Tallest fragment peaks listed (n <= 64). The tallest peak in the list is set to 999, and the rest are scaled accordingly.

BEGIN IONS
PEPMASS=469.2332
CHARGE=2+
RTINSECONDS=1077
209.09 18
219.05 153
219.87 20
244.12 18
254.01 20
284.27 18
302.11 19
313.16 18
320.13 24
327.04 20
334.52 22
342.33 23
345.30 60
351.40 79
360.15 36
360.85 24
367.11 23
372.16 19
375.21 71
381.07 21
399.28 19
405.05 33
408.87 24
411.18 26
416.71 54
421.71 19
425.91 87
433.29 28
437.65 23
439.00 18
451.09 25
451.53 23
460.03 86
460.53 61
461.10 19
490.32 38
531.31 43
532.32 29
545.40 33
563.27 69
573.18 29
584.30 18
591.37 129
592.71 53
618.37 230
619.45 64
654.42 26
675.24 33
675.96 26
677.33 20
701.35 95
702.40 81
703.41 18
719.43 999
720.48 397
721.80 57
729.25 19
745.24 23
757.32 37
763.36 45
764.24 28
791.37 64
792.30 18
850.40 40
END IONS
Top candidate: SMTSRPMK (high, 99%)
Chemical formula: C37H68N12O12S2
Precursor error: -0.3 ppm
Explained intensity: 62%
Bond coverage: 6 of 7
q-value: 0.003
Neutral mass: 936.452 Da
Specificity: one end was not made by the enzyme
Fragment assignments: {"b2": 219.05, "b3": 320.13, "y3": 375.21, "y7^2": 425.91, "parent-18^2": 460.03, "y4": 531.31, "b5": 563.27, "y5": 618.37, "y5 13C": 619.45, "y6-18": 701.35, "y6": 719.43, "y6 13C": 720.48, "a7": 763.36, "b7": 791.37, "b7 13C": 792.30, "y7": 850.40}

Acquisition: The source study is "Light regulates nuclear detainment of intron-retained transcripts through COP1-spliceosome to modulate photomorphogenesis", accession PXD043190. This sample is of Arabidopsis thaliana origin. Conditions of this sample: genotype: DCS5 overexpression (YFP tag); treatment: immunoprecipitation bait DCS5 (YFP tag). The proteins had been digested by trypsin. The instrument in this experiment was Orbitrap Fusion; ions were fragmented by HCD. Low-resolution MS/MS; allow 0.5 m/z on fragment masses.